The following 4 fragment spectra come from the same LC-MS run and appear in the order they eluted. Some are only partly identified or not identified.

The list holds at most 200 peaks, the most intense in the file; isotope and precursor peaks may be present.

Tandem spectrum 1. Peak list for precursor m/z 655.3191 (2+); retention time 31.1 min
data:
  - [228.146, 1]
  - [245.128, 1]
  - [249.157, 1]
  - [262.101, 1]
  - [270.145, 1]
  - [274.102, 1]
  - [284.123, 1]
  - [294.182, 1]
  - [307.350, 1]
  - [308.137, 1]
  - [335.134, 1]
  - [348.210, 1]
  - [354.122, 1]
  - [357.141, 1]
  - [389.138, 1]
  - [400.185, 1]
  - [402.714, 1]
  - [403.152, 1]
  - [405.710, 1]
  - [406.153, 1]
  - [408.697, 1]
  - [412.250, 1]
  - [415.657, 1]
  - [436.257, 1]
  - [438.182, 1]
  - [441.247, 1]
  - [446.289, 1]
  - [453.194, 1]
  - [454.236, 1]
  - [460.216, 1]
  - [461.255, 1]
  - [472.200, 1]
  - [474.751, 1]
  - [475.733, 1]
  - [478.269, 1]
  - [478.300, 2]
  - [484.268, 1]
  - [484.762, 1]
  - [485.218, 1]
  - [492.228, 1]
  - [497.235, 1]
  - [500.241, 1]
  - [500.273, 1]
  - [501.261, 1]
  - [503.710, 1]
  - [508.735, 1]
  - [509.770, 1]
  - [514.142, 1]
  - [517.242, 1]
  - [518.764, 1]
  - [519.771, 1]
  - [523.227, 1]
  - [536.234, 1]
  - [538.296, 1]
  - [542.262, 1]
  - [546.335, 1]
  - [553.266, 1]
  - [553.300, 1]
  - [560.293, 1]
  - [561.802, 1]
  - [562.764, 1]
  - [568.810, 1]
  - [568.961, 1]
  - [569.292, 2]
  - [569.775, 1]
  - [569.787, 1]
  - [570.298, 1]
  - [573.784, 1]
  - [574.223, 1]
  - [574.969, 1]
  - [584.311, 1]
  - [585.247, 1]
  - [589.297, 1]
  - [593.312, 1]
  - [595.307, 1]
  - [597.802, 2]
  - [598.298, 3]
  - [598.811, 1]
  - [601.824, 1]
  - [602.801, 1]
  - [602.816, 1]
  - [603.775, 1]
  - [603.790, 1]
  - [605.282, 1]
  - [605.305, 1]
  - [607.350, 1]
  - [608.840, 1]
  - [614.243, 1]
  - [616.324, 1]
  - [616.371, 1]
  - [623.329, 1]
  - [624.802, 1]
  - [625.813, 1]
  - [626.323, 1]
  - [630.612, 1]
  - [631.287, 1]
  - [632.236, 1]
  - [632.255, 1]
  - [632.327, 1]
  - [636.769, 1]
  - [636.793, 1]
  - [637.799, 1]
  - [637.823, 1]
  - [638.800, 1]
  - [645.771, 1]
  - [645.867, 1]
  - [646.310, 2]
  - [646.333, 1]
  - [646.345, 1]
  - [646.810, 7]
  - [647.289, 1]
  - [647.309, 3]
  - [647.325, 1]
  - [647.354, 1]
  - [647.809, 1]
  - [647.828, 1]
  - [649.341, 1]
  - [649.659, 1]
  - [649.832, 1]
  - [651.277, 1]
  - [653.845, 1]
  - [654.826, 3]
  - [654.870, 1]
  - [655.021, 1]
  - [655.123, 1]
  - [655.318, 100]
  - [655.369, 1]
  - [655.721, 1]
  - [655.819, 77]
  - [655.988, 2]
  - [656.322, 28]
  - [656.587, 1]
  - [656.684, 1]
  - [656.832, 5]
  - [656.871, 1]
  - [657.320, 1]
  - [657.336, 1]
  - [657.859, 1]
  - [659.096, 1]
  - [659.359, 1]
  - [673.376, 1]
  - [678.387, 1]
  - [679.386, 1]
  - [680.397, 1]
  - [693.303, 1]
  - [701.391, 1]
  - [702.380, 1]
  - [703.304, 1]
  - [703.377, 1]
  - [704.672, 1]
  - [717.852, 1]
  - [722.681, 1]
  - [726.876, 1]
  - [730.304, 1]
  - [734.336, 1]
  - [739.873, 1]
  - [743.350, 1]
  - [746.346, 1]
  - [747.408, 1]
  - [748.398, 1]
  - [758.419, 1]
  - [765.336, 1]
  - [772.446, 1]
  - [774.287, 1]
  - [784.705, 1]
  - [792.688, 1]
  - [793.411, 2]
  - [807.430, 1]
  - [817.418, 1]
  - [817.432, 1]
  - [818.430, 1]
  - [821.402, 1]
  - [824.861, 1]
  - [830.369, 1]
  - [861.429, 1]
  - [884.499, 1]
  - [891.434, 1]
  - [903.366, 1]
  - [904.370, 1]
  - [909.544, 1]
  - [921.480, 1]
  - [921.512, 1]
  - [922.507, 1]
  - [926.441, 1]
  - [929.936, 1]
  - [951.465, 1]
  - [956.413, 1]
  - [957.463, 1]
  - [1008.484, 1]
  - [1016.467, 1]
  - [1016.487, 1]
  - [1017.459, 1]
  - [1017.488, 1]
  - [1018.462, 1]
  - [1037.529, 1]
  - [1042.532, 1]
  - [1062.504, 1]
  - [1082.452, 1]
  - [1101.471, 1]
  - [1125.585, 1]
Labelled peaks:
- y(2), 294.182
- y(4), 478.300
- y(5), 607.350
- y(6), 678.387
- y(7), 793.411
- y(8), 921.512
- y(8)^2, 461.255
- y(9)^2, 518.764
- y(10)^2, 569.292
- y(11)^2, 597.802
- b(3), 274.102
- b(4), 389.138
- b(6), 632.255
- b(9), 903.366
- b(10), 1016.467
- b(10)^2, 508.735
- y(9)-H2O^2, 509.770
- y(10)-H2O^2, 560.293
- y(11)-NH3^2, 589.297
- b(6)-H2O, 614.243
- prec-H2O^2, 646.310
- prec-NH3^2, 646.810
- prec^2, 655.318
- prec-NH3^2 isotope, 647.309
- prec-NH3^2 2nd isotope, 647.809
- prec^2 isotope, 655.819
- prec^2 2nd isotope, 656.322
- b(9) isotope, 904.370
- y(8) isotope, 922.507
ID: N[Deamidated]GTDKDAEALFK
Confidence in the match: almost certain, 99%
Other candidates: none close
Modifications: deamidation on N1 | Chemical formula: C56H88N14O22 | Bond coverage: 10 of 11 | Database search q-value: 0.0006 | Measured neutral mass: 1308.624 Da | Order not shown by the fragments: F11-K12

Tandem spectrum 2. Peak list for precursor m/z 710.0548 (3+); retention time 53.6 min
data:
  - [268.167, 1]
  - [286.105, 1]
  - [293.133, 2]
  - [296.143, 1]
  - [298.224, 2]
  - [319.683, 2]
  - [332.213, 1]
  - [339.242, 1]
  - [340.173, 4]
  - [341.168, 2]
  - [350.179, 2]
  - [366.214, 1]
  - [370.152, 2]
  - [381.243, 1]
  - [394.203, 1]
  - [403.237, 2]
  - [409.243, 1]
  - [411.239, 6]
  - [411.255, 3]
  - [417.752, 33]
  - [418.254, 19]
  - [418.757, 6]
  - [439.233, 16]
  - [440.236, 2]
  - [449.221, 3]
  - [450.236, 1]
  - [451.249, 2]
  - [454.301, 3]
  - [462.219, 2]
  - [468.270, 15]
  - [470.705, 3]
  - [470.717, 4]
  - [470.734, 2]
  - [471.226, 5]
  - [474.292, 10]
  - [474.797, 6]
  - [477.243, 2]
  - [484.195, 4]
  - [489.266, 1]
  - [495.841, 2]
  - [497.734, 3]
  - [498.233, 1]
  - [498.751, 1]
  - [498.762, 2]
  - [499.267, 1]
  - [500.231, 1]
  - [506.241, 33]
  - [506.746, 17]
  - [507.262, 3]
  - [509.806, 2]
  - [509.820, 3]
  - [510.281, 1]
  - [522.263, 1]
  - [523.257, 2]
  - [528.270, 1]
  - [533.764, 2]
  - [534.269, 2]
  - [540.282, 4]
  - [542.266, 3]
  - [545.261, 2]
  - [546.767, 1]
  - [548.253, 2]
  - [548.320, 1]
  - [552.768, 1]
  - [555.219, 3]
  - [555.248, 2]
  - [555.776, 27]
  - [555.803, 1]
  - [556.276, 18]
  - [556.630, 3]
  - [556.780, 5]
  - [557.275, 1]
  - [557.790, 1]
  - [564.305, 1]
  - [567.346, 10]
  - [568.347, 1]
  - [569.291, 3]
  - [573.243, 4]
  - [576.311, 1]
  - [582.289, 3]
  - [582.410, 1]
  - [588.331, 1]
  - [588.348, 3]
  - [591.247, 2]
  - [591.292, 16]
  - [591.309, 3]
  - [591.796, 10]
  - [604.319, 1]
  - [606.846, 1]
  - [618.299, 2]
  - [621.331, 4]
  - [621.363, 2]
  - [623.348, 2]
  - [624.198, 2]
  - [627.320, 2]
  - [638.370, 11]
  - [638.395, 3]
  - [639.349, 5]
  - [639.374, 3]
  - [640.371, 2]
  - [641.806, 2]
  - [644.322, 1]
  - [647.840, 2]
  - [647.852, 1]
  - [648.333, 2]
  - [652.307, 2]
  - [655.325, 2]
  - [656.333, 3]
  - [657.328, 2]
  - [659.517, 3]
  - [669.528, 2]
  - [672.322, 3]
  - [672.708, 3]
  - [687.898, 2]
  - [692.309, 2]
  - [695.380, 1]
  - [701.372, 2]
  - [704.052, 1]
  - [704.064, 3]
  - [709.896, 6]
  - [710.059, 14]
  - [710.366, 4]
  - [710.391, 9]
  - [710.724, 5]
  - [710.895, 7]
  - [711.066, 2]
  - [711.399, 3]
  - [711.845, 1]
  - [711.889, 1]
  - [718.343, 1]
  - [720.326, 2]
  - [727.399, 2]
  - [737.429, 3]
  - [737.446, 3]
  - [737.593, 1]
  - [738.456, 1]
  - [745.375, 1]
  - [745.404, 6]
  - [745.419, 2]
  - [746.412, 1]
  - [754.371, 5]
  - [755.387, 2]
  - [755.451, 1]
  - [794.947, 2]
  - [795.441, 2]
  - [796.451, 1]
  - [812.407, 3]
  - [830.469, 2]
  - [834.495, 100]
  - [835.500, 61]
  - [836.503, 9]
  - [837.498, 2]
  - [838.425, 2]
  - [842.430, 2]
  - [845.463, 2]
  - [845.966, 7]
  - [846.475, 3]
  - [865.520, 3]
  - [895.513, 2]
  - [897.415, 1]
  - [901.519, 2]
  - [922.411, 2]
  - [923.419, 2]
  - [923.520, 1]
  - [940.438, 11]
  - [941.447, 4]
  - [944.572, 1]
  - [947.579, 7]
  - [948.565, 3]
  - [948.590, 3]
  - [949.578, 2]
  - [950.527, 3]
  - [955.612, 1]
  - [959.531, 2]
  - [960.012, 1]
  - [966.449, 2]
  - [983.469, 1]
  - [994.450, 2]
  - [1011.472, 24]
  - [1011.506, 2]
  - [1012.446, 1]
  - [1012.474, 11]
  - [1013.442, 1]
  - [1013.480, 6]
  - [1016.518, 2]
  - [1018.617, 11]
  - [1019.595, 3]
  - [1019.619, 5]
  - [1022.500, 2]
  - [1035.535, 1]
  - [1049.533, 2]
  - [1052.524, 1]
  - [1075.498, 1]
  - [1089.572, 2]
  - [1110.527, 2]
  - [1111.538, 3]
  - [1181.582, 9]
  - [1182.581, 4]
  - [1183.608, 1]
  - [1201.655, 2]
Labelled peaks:
- y(3), 411.239
- y(4), 468.270
- y(5), 567.346
- y(6), 638.370
- y(7), 737.446
- y(8), 834.495
- y(8)^2, 417.752
- y(9), 947.579
- y(9)^2, 474.292
- y(10), 1018.617
- y(10)^2, 509.806
- y(14)^2, 687.898
- y(15)^2, 745.404
- y(16)^2, 794.947
- y(17)^2, 845.463
- b(4), 439.233
- b(5), 540.282
- b(6), 639.349
- b(7), 754.371
- b(9), 940.438
- b(10), 1011.472
- b(11), 1110.527
- b(12), 1181.582
- y(4)-NH3, 451.249
- y(8)-NH3^2, 409.243
- y(19)-NH3^2, 950.527
- b(5)-H2O, 522.263
- b(5)-NH3, 523.257
- b(6)-H2O, 621.331
- b(9)-H2O, 922.411
- b(9)-NH3, 923.419
- b(10)-NH3, 994.450
- prec-H2O^3, 704.064
- prec^3, 710.059
- internal-PVA, 268.167
- y(8)^2 isotope, 418.254
- y(8)^2 2nd isotope, 418.757
- b(4) isotope, 440.236
- y(9)^2 isotope, 474.797
- y(5) isotope, 568.347
- y(6) isotope, 639.374
- prec^3 isotope, 710.391
- prec^3 2nd isotope, 710.724
- y(7) isotope, 738.456
- y(8) isotope, 835.500
- y(8) 2nd isotope, 836.503
- b(9) isotope, 941.447
- y(9) isotope, 948.590
- b(10) isotope, 1012.474
- b(10) 2nd isotope, 1013.480
- y(10) isotope, 1019.619
- b(12) isotope, 1182.581
ID: [Carbamidomethyl]-GPQVTVDGEAVALPVAVGHVR
Confidence in the match: more likely than not, 65%
Other candidates: none close
Measured neutral mass: 2127.143 Da

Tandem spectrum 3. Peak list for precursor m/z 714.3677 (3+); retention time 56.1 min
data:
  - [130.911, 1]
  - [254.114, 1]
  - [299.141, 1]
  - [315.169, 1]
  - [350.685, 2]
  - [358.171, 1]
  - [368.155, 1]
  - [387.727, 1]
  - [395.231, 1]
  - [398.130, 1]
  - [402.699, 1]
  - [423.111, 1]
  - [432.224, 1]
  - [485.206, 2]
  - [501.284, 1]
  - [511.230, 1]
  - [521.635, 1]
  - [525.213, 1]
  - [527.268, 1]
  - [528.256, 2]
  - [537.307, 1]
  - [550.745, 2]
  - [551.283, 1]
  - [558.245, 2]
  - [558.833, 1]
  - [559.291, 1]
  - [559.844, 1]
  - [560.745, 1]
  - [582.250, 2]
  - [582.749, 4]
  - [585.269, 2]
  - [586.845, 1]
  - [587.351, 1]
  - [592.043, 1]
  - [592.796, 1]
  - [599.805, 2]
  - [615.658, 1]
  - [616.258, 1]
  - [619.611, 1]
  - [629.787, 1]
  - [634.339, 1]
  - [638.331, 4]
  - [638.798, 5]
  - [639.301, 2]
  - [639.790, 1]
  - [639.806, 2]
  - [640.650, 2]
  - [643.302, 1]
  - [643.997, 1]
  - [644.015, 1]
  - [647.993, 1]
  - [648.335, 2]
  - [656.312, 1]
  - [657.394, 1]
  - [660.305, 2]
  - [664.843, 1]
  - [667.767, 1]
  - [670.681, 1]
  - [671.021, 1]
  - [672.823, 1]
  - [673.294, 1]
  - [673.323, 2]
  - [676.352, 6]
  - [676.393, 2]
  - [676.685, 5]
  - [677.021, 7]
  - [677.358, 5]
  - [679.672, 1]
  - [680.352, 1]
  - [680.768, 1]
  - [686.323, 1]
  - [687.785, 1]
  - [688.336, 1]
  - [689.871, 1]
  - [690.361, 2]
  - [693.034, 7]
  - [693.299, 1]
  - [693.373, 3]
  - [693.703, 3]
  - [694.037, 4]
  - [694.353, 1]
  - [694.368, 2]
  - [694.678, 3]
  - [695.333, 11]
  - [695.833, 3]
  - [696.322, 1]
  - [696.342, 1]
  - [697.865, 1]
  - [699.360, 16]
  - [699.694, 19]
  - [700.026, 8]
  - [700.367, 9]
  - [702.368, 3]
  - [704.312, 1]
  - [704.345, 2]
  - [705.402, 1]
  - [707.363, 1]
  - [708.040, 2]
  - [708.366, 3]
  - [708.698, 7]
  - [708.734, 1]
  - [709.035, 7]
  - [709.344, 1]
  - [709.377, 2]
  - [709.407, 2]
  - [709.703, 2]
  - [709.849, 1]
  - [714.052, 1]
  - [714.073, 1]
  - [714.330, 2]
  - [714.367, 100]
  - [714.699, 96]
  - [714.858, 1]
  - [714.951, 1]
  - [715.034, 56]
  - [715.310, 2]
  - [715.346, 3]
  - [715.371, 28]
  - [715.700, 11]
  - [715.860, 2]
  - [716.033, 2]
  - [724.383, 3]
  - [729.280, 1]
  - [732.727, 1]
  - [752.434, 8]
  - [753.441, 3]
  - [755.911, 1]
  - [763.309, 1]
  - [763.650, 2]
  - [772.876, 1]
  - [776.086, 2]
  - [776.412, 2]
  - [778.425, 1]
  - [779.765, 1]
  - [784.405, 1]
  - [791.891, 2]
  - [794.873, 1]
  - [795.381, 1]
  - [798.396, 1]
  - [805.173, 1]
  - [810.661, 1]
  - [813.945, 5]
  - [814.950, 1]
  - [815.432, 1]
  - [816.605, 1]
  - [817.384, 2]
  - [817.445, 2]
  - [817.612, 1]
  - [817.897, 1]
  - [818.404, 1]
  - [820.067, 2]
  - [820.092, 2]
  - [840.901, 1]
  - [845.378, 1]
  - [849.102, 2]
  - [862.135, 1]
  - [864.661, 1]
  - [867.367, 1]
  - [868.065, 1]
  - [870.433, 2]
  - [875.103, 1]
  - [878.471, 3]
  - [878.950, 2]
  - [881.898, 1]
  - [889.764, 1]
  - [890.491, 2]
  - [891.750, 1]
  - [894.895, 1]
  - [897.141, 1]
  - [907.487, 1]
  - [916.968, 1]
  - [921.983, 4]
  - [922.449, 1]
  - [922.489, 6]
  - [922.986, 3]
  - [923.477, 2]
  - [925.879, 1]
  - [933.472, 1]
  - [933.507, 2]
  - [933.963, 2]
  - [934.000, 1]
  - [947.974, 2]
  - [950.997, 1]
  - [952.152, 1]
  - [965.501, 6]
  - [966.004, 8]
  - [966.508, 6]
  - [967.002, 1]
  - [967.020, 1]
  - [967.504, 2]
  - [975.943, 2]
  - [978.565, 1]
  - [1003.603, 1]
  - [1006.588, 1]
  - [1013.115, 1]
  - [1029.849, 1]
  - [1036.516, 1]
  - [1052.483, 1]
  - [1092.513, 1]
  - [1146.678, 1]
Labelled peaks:
- y(3), 395.231
- y(6), 752.434
- y(10)^2, 586.845
- y(13)^2, 778.425
- y(14)^2, 813.945
- y(15)^2, 878.471
- y(16)^2, 921.983
- y(17)^2, 965.501
- y(17)^3, 643.997
- y(18)^3, 676.352
- b(3), 299.141
- b(9)^2, 485.206
- b(11)^2, 582.250
- b(12)^2, 638.798
- b(13)^2, 695.333
- b(15)^2, 817.384
- b(4)-H2O, 368.155
- b(12)-H2O^2, 629.787
- b(13)-H2O^2, 686.323
- prec-CH4SO^3, 693.034
- prec-H2O^3, 708.366
- prec-NH3^3, 708.698
- prec^3, 714.367
- y(10)^2 isotope, 587.351
- b(12)^2 isotope, 639.301
- b(12)^2 2nd isotope, 639.806
- y(18)^3 isotope, 676.685
- y(18)^3 2nd isotope, 677.021
- y(18)^3 3rd isotope, 677.358
- prec-CH4SO^3 isotope, 693.373
- prec-CH4SO^3 2nd isotope, 693.703
- prec-CH4SO^3 3rd isotope, 694.037
- b(13)^2 isotope, 695.833
- prec-NH3^3 isotope, 709.035
- prec^3 isotope, 714.699
- prec^3 2nd isotope, 715.034
- prec^3 3rd isotope, 715.371
- y(6) isotope, 753.441
- y(16)^2 isotope, 922.489
- y(16)^2 2nd isotope, 922.986
- y(17)^2 isotope, 966.004
- y(17)^2 2nd isotope, 966.508
- y(17)^2 3rd isotope, 967.002
ID: [Carbamidomethyl]-GPSSEAM[Oxidation]HVGHLIPFIFTK
Confidence in the match: about even, 60%
Other candidates: none close
Measured neutral mass: 2140.081 Da

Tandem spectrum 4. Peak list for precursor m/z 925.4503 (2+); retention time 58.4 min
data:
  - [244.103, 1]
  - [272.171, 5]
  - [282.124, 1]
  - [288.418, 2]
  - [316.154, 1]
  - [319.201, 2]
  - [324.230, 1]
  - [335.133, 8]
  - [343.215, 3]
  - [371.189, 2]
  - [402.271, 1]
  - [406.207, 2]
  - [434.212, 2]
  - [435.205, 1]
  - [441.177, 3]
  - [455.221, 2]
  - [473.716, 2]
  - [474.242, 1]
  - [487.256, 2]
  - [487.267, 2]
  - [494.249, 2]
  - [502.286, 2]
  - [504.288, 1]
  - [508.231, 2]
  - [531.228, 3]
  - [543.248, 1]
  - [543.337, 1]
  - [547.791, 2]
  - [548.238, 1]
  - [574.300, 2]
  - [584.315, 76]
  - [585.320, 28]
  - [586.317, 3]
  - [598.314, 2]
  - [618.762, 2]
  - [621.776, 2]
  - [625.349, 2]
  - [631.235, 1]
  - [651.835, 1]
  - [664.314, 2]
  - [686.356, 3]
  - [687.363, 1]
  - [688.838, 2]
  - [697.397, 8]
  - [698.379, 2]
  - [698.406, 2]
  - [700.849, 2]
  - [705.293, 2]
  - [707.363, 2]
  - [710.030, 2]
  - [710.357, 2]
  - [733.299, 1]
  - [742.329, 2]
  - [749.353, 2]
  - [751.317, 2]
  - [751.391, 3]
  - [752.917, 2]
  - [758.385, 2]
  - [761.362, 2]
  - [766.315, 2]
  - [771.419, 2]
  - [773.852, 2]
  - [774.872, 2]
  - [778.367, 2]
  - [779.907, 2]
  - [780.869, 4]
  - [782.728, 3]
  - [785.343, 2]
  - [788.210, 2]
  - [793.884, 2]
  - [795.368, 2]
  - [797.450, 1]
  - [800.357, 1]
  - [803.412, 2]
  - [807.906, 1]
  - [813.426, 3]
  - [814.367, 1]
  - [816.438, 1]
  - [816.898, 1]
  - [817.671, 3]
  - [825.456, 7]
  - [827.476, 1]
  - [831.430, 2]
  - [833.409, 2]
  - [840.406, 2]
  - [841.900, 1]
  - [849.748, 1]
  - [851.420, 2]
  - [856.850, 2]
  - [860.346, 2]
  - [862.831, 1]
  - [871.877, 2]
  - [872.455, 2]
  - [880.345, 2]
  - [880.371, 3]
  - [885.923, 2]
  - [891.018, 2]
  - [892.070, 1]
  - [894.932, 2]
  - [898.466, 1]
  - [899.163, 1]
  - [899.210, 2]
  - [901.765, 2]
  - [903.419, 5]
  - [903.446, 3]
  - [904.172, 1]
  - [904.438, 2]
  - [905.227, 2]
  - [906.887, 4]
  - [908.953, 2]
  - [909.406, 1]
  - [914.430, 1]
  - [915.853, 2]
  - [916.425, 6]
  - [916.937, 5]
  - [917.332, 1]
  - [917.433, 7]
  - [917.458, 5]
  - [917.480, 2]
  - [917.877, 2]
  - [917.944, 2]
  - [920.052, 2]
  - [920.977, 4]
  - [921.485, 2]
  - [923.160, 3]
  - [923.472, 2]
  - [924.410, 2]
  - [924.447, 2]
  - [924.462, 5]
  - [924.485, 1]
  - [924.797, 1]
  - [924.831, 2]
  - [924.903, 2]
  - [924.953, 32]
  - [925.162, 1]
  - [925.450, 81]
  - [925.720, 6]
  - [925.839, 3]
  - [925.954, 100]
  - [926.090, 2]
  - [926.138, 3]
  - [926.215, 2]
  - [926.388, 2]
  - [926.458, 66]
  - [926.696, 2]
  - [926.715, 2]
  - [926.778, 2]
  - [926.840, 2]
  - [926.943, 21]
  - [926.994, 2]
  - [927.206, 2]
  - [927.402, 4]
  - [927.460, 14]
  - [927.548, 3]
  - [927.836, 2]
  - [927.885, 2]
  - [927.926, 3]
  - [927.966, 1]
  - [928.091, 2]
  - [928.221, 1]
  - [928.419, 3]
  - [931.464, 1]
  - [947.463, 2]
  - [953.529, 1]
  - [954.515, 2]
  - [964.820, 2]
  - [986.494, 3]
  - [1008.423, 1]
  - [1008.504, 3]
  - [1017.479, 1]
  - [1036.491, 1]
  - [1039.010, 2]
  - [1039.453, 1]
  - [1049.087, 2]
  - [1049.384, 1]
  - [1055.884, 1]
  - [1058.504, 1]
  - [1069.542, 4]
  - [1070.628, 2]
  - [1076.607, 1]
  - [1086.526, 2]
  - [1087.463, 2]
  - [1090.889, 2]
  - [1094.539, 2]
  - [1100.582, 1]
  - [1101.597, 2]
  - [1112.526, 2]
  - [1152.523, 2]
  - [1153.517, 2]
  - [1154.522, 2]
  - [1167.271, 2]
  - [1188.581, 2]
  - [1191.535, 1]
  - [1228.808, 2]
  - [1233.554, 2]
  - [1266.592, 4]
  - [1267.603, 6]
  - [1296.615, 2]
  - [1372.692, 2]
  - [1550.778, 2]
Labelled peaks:
- y(2), 272.171
- y(3), 343.215
- y(5), 487.267
- y(6), 584.315
- y(7), 697.397
- y(8), 825.456
- y(9), 953.529
- y(10), 1100.582
- y(11)^2, 651.835
- y(13)^2, 758.385
- b(3), 335.133
- b(4), 434.212
- b(5), 548.238
- b(10), 1266.592
- b(5)-NH3, 531.228
- b(6)-NH3, 733.299
- b(7)-NH3, 880.371
- b(8)-NH3, 1008.423
- a(4), 406.207
- prec^2, 925.450
- y(6) isotope, 585.320
- y(7) isotope, 698.406
- prec^2 isotope, 925.954
ID: GNYVNW[Oxidation]FQQIPGSAPR
Confidence in the match: about even, 55%
Other candidates: none close
Measured neutral mass: 1848.886 Da

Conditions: The sample analysed here came from Bos taurus. The study examines the gut microbiome of a herd of rewilded cattle foraging on forest plants, grasses and seaweeds, using metagenomics, metaproteomics and plant DNA sequencing. Faecal samples from one collection period were analysed by metaproteomics to see which forages are digested and how microbial functions look. Microbial cells washed off faeces with tert-butanol/Tween buffer, bead-beaten in SDS lysis buffer, cleaned by SDS-PAGE, in-gel trypsin digestion; nano-LC-MS/MS on a timsTOF Pro. Recorded for this sample: material: feces; setting: rewilded free-ranging herd, forest and coastal foraging; extract: microbial cell protein, in-gel tryptic digest. Enzyme: trypsin. Acquisition was done on timsTOF Pro.